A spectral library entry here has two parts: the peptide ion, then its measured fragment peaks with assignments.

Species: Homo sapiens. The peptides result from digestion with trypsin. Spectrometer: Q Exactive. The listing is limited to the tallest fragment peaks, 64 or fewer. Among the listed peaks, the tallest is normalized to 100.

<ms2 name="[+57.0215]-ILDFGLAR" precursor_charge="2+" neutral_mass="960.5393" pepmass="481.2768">
<peak_list>
<peak x="120.081" ab="1" label="Imm-F"/>
<peak x="136.062" ab="2"/>
<peak x="143.117" ab="100" label="a1"/>
<peak x="175.118" ab="7" label="y1"/>
<peak x="183.185" ab="3"/>
<peak x="188.070" ab="1"/>
<peak x="211.180" ab="6"/>
<peak x="229.129" ab="2" label="y2-NH3"/>
<peak x="239.174" ab="2"/>
<peak x="246.155" ab="1" label="y2"/>
<peak x="256.201" ab="31" label="a2"/>
<peak x="284.196" ab="2" label="b2"/>
<peak x="320.122" ab="3" label="internal DFG"/>
<peak x="354.200" ab="2"/>
<peak x="399.224" ab="4" label="b3"/>
<peak x="416.260" ab="6" label="y4"/>
<peak x="433.208" ab="1" label="internal LDFG"/>
<peak x="546.302" ab="1"/>
<peak x="563.328" ab="31" label="y5"/>
<peak x="660.343" ab="1" label="y6-H2O"/>
<peak x="661.327" ab="2" label="y6-NH3"/>
<peak x="678.354" ab="56" label="y6"/>
<peak x="791.438" ab="29" label="y7"/>
<peak x="803.437" ab="3"/>
</peak_list>
</ms2>
Estimated confidence: strong, 85%